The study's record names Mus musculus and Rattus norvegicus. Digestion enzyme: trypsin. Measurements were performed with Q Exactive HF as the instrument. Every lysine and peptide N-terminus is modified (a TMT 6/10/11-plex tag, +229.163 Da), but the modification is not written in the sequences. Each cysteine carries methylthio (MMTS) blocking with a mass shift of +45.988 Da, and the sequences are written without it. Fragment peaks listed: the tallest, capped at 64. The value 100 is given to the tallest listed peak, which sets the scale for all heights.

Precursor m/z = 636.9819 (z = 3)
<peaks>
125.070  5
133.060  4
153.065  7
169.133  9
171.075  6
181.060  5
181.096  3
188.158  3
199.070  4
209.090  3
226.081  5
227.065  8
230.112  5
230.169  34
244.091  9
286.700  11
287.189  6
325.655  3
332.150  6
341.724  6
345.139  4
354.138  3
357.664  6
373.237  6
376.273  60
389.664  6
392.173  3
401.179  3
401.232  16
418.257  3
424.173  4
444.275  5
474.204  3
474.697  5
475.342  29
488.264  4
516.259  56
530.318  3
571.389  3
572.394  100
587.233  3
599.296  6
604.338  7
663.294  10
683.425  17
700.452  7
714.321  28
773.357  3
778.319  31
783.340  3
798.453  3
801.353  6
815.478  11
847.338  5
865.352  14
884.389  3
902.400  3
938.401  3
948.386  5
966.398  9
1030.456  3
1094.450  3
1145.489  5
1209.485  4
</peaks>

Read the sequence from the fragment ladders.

With a charge of 3+, the precursor at m/z 636.9819 amounts to 1907.924 Da as a neutral molecule.

Here is the y series, read from the C-terminus and starting from water plus a proton (19.018):
y1 376.273: +357.255 = K(+229.16)
y2 475.342: +99.069 = V
y3 572.394: +97.052 = P
y4 700.452: +128.058 = Q
y5 815.478: +115.026 = D
Delta (MH+ - last y): 1093.45 = unidentified residues

b ions in order from the N-terminus, measured from a proton (1.007):
b1 287.189: +286.182 = G with the terminal +229.16
b2 401.232: +114.043 = N
b3 516.259: +115.027 = D
b4 663.294: +147.035 = M(+15.99)
b5 778.319: +115.025 = D
b6 865.352: +87.033 = S
b7 966.398: +101.046 = T
b8 1094.450: +128.052 = Q
b9 1209.485: +115.035 = D

The matching peptide is GNDM(ox)DSTQDQPVK; 1907.930 Da is its calculated mass.

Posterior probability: 0.99
Fragment ions:
| m/z | ion |
|---|---|
| 376.273 | y1 |
| 475.342 | y2 |
| 572.394 | y3 |
| 286.700 | y3²⁺ |
| 700.452 | y4 |
| 815.478 | y5 |
| 287.189 | b1 |
| 401.232 | b2 |
| 516.259 | b3 |
| 663.294 | b4 |
| 778.319 | b5 |
| 865.352 | b6 |
| 966.398 | b7 |
| 1094.450 | b8 |
| 1209.485 | b9 |
| 683.425 | y4-NH3 |
| 798.453 | y5-NH3 |
| 599.296 | b4-CH4SO |
| 714.321 | b5-CH4SO |
| 801.353 | b6-CH4SO |
| 847.338 | b6-H2O |
| 902.400 | b7-CH4SO |
| 948.386 | b7-H2O |
| 1030.456 | b8-CH4SO |
| 1145.489 | b9-CH4SO |
| 373.237 | a2 |
| 488.264 | a3 |
| 938.401 | a7 |
| 230.112 | TQ internal |
| 244.091 | QD internal |
| 345.139 | TQD internal |
| 230.169 | cleaved tag |